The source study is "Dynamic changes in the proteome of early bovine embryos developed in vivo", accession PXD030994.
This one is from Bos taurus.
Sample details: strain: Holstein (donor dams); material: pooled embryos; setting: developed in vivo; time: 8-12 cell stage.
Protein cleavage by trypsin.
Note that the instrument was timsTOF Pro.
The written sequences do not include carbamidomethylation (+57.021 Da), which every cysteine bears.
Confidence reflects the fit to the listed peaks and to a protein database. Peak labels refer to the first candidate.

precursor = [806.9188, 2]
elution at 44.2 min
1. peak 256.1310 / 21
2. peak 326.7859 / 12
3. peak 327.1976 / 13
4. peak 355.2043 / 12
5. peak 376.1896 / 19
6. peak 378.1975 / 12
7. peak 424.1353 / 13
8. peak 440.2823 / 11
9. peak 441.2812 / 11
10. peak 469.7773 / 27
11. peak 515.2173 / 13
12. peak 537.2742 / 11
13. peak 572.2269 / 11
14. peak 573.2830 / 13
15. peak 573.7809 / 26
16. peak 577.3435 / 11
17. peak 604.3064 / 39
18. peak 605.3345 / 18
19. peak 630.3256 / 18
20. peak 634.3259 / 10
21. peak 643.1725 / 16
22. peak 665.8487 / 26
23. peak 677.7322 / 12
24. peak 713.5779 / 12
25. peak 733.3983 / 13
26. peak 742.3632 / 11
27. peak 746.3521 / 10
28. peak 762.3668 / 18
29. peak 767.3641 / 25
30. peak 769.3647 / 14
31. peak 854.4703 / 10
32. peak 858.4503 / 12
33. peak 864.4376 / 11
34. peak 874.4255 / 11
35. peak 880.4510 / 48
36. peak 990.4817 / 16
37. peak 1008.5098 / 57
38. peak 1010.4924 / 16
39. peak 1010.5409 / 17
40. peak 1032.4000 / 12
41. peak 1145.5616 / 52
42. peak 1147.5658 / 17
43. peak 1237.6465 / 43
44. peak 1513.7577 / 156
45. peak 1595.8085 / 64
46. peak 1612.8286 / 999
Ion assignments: 376.19 y3 +SNR, 604.31 y5 +LD, 767.36 y6 +Y, 880.45 y7 +L, 1008.51 y8 +Q, 1145.56 y9 +H, 573.28 y9++, 1513.76 y13, 355.20 b4, 605.33 b6 +IH, 733.40 b7 +Q, 1237.65 b11, 990.48 y8-H2O, 577.34 a6, 1612.83 precursor, 634.33 int PSAIHQ
Candidates:
1. VPSAIHQLYLDSNR, probability 0.99
PTMs: none
Formula: C71H113N21O22
Calculated mass: 1611.8369 Da
Precursor mass error: -8.6 ppm
Share of listed intensity explained: 76%
Cleavages seen: 8 of 13
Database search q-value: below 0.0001
From protein: Prolargin (PRELP, Q9GKN8)
Species: Bos taurus
Measured neutral mass: 1611.823 Da
Stretches of unproven order: P2-A4, L10-D11, S12-R14